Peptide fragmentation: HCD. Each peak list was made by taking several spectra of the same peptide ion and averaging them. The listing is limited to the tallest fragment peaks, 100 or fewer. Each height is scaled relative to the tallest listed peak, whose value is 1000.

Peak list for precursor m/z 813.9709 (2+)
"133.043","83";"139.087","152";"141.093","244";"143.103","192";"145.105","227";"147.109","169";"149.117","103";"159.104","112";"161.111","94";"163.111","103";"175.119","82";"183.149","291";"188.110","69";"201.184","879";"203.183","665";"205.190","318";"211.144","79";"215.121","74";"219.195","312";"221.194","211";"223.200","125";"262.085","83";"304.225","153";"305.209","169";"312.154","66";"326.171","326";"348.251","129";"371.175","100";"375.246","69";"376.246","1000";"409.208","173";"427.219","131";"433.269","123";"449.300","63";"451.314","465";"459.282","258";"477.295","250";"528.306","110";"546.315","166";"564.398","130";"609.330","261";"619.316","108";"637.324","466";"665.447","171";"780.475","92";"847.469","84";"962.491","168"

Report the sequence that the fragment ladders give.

Converting the precursor at m/z 813.9709 (2+) to neutral mass gives 1625.927 Da.

We read the y series from the C-terminus, starting from water plus a proton (19.018):
y1 451.314: +432.296 = K(+304.21)
y2 564.398: +113.084 = L/I
y3 665.447: +101.049 = T
y4 780.475: +115.028 = D
From the last y ion to the intact peptide (MH+): 846.46 = an unresolved gap

b ladder (N-terminus first), start = proton (1.007):
b1 376.246: +375.239 = A with the terminal +304.21
b2 477.295: +101.049 = T
b ion 637.324: +160.029 = tentatively C + G, order unknown
b ion 847.469: +210.145 = tentatively L/I + P, order unknown
b ion 962.491: +115.022 = D
Interval from the last b ion to the full peptide (MH+ less H2O): 646.43 = an unresolved gap

The steps fix [iTRAQ8plex]-AT<160.029><210.145>DTLK[iTRAQ8plex], where a mass stands for residues that they leave open. Leu and Ile weigh the same, so both are written L.

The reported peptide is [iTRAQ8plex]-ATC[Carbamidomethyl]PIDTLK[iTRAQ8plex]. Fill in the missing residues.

160.029 Da is C[Carbamidomethyl], whose residues add up to 160.031.
210.145 Da is PI, whose residues add up to 210.137.
Whole peptide: calculated 1625.927 Da, measured 1625.927.

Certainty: secure
Annotated peaks: 133.043 immonium C(cam), 305.209 cleaved tag, 326.171 PID internal, 348.251 a1, 371.175 C[Carbamidomethyl]PI internal, 376.246 b1, 427.219 PIDT internal, 449.300 a2, 451.314 y1, 459.282 b2-H2O, 477.295 b2, 564.398 y2, 609.330 a3, 619.316 b3-H2O, 637.324 b3, 665.447 y3, 780.475 y4, 847.469 b5, 962.491 b6